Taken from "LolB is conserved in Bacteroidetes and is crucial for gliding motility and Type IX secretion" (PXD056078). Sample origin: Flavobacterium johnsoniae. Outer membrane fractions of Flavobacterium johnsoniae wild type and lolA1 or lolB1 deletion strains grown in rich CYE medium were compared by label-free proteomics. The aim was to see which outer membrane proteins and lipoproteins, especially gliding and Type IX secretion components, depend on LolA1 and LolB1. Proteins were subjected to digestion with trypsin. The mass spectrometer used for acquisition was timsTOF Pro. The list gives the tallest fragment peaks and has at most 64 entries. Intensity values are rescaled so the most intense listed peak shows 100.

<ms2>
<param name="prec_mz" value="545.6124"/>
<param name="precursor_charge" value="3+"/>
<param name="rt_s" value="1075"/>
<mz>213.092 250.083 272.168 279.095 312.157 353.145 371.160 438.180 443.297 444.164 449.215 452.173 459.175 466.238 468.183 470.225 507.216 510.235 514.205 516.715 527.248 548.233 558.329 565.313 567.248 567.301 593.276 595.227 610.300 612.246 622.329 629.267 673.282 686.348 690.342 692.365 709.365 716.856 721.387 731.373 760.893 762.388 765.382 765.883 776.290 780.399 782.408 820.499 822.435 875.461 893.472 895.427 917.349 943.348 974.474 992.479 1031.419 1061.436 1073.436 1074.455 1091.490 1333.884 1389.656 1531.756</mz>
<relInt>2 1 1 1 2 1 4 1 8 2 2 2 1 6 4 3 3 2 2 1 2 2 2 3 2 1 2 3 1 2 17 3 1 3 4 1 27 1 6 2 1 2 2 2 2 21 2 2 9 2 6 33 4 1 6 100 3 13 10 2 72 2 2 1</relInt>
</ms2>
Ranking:
* NAANNGSIATYDPAKK, 90%
Modified residues: none
Calculated monoisotopic mass: 1633.8060 Da
Intensity explained: 11%
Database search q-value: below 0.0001
Observed mass: 1633.815 Da
Marked peaks:
371.160	b4
443.297	y4
468.183	b5-NH3
558.329	y5
567.301	y11-NH3^2
612.246	b7-NH3
629.267	b7
716.856	y14-NH3^2
721.387	y6
760.893	y15^2
822.435	y7
875.461	y8-H2O
893.472	y8
Probably mixed in: VPDASGVYQR, charge 2, m/z 546.28; its peaks: b3 312.157, y3 466.238, b5 470.225, b6 527.248, y4 565.313, y5 622.329, y6 709.365, y7 780.399, y8 895.427, y9 992.479